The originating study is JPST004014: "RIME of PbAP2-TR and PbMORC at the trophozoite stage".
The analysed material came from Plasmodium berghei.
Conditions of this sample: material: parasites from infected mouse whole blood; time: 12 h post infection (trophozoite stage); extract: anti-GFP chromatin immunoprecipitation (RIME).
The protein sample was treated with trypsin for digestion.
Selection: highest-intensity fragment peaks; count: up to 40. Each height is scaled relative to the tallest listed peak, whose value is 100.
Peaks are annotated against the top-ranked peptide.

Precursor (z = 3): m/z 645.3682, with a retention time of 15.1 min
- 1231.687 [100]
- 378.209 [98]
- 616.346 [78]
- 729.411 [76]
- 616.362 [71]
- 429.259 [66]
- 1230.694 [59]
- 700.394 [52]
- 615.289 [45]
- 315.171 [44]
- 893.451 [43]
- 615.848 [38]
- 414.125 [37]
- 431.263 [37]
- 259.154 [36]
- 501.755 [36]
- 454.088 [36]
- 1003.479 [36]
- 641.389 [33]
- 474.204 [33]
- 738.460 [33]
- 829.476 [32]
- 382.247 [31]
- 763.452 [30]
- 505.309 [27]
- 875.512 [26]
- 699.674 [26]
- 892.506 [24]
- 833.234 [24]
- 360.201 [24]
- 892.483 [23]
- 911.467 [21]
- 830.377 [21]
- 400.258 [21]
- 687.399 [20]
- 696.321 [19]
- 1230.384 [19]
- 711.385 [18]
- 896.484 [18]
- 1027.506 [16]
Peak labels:
y6 763.452
y7 892.483
y10 1230.694
y10 2+ 615.848
y13 2+ 729.411
y15 2+ 829.476
b3 378.209
b3-H2O 360.201
int TVGG 315.171
Candidates:
  YITVGGIPLQEFINNKK	highly likely
Residues whose order the peaks leave open: Y1-I2, G5-I7, P8-Q10, F12-K17